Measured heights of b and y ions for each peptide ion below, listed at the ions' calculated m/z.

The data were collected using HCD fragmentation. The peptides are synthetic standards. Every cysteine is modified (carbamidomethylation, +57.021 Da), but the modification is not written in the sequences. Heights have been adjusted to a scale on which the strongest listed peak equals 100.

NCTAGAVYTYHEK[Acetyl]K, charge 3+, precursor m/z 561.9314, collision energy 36
147.113; 26% <y1>
275.081; 30% <b2>
292.164; 5% <y4²⁺>
317.218; 40% <y2>
424.219; 8% <y6²⁺>
446.261; 17% <y3>
505.751; 30% <y7²⁺>
555.285; 6% <y8²⁺>
583.320; 50% <y4>
590.803; 7% <y9²⁺>
619.314; 33% <y10²⁺>
654.833; 13% <y11²⁺>
705.357; 5% <y12²⁺>
746.383; 41% <y5>
847.431; 59% <y6>
1010.494; 100% <y7>
1109.563; 24% <y8>
1237.621; 15% <y10>

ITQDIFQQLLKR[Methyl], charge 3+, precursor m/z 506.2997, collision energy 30
189.135; 17% <y1>
215.139; 21% <b2>
317.230; 11% <y2>
336.232; 2% <y5²⁺>
400.261; 6% <y6²⁺>
430.314; 16% <y3>
458.225; 8% <b4>
473.795; 40% <y7²⁺>
530.337; 32% <y8²⁺>
543.398; 19% <y4>
587.851; 63% <y9²⁺>
651.880; 56% <y10²⁺>
671.456; 29% <y5>
702.404; 100% <y11²⁺>
799.515; 28% <y6>
946.583; 44% <y7>
1059.667; 9% <y8>
1174.694; 17% <y9>

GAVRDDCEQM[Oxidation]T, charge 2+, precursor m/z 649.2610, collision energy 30
120.066; 5% <y1>
129.066; 7% <b2>
267.101; 58% <y2>
384.235; 12% <b4>
395.159; 10% <y3>
452.185; 25% <b8²⁺>
499.262; 7% <b5>
516.214; 26% <b9²⁺>
589.732; 24% <b10²⁺>
614.289; 27% <b6>
774.320; 33% <b7>
903.362; 87% <b8>
1031.421; 100% <b9>

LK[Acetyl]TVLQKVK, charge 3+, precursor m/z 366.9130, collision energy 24
147.113; 17% <y1>
246.181; 17% <y2>
251.671; 5% <y4²⁺>
284.197; 38% <b2>
299.202; 1% <b5²⁺>
308.213; 12% <y5²⁺>
357.747; 5% <y6²⁺>
374.276; 29% <y3>
385.245; 27% <b3>
408.271; 46% <y7²⁺>
427.279; 1% <b7²⁺>
476.813; 1% <b8²⁺>
484.313; 66% <b4>
493.324; 100% <y8²⁺>
502.335; 53% <y4>
597.397; 7% <b5>
615.419; 56% <y5>
714.487; 16% <y6>
725.456; 1% <b6>
815.535; 7% <y7>

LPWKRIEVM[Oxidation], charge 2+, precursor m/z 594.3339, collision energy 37
166.053; 81% <y1>
211.144; 23% <b2>
265.122; 24% <y2>
396.226; 2% <y6²⁺>
397.223; 6% <b3>
462.277; 6% <b7²⁺>
489.266; 15% <y7²⁺>
511.811; 5% <b8²⁺>
537.792; 100% <y8²⁺>
663.349; 27% <y5>
681.419; 11% <b5>
791.444; 79% <y6>
923.546; 25% <b7>
977.524; 98% <y7>
1022.615; 6% <b8>
1074.576; 20% <y8>

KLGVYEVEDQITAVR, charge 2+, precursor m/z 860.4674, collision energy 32
175.119; 20% <y1>
242.186; 13% <b2>
274.187; 4% <y2>
299.208; 7% <b3>
345.224; 10% <y3>
398.276; 22% <b4>
446.272; 16% <y4>
517.264; 2% <b9²⁺>
559.356; 7% <y5>
561.340; 10% <b5>
661.833; 2% <y11²⁺>
687.415; 42% <y6>
690.382; 11% <b6>
789.451; 9% <b7>
796.420; 4% <y14²⁺>
802.442; 22% <y7>
918.493; 6% <b8>
931.484; 48% <y8>
1030.553; 49% <y9>
1033.520; 13% <b9>
1159.595; 52% <y10>
1161.579; 3% <b10>
1274.663; 3% <b11>
1322.659; 100% <y11>
1375.710; 2% <b12>
1421.727; 12% <y12>
1478.749; 67% <y13>
1545.816; 3% <b14>
1591.833; 24% <y14>